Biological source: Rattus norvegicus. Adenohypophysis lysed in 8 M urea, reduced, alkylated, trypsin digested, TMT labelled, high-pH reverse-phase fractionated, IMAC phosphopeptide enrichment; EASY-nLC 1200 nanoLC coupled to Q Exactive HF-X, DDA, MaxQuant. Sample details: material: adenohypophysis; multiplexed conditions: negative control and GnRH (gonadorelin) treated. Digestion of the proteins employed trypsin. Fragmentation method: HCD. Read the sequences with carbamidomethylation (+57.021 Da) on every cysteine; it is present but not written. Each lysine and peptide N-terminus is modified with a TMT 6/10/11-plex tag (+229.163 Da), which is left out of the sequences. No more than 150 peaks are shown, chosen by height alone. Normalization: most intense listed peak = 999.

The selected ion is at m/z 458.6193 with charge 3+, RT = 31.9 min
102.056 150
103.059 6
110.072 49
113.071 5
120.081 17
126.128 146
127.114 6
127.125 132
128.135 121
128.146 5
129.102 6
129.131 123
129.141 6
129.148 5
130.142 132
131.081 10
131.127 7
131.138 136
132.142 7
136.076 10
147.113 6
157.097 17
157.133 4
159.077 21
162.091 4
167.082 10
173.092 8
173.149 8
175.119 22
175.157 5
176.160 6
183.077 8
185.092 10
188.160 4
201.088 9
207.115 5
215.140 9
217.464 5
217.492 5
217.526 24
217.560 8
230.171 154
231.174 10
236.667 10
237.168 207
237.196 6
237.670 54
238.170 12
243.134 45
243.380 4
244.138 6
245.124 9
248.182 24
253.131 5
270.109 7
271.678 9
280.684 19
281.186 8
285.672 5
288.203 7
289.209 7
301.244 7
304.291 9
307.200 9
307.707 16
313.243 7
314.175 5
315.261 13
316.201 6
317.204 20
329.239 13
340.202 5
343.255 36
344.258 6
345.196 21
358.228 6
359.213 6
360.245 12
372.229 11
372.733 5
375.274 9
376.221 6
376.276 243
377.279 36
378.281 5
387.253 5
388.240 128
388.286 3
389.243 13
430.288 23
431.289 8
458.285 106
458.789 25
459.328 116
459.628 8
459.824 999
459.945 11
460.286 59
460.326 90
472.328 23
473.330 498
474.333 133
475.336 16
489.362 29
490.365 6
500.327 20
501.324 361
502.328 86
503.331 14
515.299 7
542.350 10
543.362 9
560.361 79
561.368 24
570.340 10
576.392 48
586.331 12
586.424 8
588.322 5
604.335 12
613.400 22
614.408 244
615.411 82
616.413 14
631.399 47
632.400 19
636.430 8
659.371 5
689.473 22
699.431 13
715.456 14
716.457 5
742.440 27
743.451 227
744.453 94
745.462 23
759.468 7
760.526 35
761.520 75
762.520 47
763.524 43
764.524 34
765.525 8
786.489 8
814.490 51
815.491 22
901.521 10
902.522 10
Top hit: SAILEASPK - 99%
Molecular formula: C56[13C]8H110N12[15N]2O18 | Theoretical neutral mass: 1372.8332 Da | Mass error: +2.1 ppm | Intensity explained: 63% | Cleavages seen: 8 of 8 | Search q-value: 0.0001 | Measured neutral mass: 1372.836 Da | Order not shown by the fragments: none
Peaks accounted for:
ion	m/z
y1	376.276
y2	473.330
y2^2	237.168
y3	560.361
y3^2	280.684
y4	631.399
y4^2	316.201
b1	317.204
b2	388.240
b3	501.324
b4	614.408
b5	743.451
b6	814.490
b7	901.521
y3-H2O	542.350
y3-H2O^2	271.678
y4-H2O^2	307.200
a2	360.245
a5	715.456
a6	786.489
int(AS-CO)	131.081
int(SP-CO)	157.097
int(AS)	159.077
int(SP-H2O)	167.082
int(EA-CO)	173.092
int(EA-H2O)	183.077
int(SP)	185.092
int(EA)	201.088
int(LE-CO)	215.140
int(LE)	243.134
immonium E	102.056
tag ion	230.171
reporter ion	126.128
reporter ion	127.125
reporter ion	128.135
reporter ion	129.131
reporter ion	129.141
reporter ion	130.142
reporter ion	131.138
immonium E M+1	103.059
reporter ion M+1	132.142
tag ion M+1	231.174
y2^2 M+1	237.670
y2^2 M+2	238.170
int(LE) M+1	244.138
y3^2 M+1	281.186
y1 M+1	377.279
y1 M+2	378.281
b2 M+1	389.243
y2 M+1	474.333
y2 M+2	475.336
b3 M+1	502.328
b3 M+2	503.331
y3 M+1	561.368
b4 M+1	615.411
b4 M+2	616.413
y4 M+1	632.400
a5 M+1	716.457
b5 M+1	744.453
b5 M+2	745.462
b6 M+1	815.491
b7 M+1	902.522